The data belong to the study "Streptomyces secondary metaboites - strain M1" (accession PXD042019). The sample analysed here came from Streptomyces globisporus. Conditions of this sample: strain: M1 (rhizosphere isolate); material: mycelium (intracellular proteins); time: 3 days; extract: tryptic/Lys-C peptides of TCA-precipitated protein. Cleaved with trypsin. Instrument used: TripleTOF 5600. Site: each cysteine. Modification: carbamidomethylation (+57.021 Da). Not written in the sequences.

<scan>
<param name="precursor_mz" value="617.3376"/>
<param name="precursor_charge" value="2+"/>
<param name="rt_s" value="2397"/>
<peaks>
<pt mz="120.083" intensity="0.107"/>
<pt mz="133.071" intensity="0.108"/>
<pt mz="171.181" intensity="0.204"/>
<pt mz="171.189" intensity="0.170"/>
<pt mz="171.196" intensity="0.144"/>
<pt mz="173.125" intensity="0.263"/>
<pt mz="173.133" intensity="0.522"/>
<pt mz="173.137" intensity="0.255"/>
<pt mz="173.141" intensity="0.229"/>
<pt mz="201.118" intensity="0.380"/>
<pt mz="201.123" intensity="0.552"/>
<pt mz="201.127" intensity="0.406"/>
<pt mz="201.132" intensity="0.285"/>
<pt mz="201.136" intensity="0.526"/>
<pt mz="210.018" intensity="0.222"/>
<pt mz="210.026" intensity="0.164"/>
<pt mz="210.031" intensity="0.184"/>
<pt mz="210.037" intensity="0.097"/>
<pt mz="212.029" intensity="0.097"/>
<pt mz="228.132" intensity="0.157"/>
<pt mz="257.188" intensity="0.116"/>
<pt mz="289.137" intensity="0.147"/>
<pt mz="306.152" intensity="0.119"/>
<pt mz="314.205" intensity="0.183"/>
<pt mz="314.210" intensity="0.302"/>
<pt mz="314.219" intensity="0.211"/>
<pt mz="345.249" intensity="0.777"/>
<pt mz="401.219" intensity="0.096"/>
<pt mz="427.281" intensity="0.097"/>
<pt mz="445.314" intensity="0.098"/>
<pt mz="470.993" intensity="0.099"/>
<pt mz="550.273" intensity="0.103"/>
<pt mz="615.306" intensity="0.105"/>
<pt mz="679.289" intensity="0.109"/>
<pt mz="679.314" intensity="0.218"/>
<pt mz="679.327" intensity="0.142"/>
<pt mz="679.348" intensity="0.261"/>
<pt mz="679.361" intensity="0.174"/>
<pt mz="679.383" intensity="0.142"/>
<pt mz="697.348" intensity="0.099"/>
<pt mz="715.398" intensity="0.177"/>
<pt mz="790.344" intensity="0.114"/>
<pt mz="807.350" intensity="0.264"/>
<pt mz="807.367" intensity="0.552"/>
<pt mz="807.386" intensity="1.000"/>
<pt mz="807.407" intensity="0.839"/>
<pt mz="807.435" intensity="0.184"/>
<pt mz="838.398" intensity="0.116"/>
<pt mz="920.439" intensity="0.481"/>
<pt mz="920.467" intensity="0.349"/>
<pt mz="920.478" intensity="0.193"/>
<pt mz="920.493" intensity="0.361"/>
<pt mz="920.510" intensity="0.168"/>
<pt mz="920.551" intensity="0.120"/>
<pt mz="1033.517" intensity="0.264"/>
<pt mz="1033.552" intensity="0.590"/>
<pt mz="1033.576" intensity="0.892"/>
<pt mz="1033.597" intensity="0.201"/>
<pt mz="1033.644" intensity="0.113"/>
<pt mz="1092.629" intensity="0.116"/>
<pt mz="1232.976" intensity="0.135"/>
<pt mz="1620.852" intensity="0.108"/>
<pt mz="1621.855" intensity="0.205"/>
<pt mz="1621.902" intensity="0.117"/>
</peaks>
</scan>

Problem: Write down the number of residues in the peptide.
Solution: 10 amino acid residues.

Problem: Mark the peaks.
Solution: 679.327 is y5, 807.386 is y6 +Q, 920.467 is y7 +I, 1033.552 is y8 +L, 201.123 is b2 +TV, 314.205 is b3 +L, 289.137 is y2-NH3, 790.344 is y6-NH3, 173.125 is a2

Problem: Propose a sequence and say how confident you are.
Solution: TVLIQEMIMR (0.99)

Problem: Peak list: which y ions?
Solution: y5, y6, y7 and y8.

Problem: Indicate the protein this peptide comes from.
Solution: ATP synthase subunit beta (atpD, A0A423V5W0), residues 173 to 182.